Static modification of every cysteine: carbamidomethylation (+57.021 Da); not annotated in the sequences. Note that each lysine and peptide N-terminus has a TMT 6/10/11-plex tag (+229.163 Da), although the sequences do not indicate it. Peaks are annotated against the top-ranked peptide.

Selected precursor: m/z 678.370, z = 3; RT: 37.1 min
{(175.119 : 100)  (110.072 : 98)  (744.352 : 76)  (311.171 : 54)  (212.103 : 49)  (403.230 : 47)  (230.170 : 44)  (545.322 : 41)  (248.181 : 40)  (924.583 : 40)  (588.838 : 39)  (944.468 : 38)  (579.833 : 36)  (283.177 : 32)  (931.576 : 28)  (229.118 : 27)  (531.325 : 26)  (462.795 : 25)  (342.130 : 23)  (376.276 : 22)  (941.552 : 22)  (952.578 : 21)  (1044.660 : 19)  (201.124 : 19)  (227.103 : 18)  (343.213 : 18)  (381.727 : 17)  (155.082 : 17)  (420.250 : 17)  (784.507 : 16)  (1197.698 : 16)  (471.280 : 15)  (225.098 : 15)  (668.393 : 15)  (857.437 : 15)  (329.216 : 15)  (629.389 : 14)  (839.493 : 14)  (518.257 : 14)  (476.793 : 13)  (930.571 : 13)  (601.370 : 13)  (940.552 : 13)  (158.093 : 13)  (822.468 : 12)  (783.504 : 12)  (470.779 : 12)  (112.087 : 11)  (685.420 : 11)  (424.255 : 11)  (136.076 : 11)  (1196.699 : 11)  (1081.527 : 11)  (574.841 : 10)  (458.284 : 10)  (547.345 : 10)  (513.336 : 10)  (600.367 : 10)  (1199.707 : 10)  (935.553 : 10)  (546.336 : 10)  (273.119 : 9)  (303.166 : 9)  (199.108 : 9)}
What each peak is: 175.119 = y1; 403.230 = y3; 518.257 = y4; 744.352 = y6; 857.437 = y7; 944.468 = y8; 1081.527 = y9; 685.420 = b4; 343.213 = b4++; 839.493 = b6; 420.250 = b6++; 952.578 = b7; 476.793 = b7++; 545.322 = b8++; 588.838 = b9++; 158.093 = y1-NH3; 273.119 = y2-NH3; 668.393 = b4-NH3; 822.468 = b6-NH3; 935.553 = b7-NH3; 579.833 = b9-H2O++; 924.583 = a7; 155.082 = PG internal; 199.108 = EP-CO internal; 201.124 = SI internal; 225.098 = HS internal; 227.103 = EP internal; 229.118 = DL internal; 342.130 = PED internal; 110.072 = imm(H); 112.087 = imm(R-NH3); 230.170 = cleaved tag
Putative peptide: GRLEPGIHSIPEDLDR
Confidence in the match: very high, 99%
Modifications: only the fixed ones
Elemental formula: C85[13C]4H146N25[15N]O28
Calculated monoisotopic mass: 2032.0904 Da
Matched intensity: 60%
Bonds covered: 9 of 15
Residues whose order the peaks leave open: G1-E4, P5-G6, P11-E12, L14-D15

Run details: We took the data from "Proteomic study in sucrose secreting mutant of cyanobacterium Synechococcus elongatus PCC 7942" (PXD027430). Species sampled: Synechococcus elongatus PCC 7942 = FACHB-805. Cleavage enzyme: trypsin. Spectra from Q Exactive HF.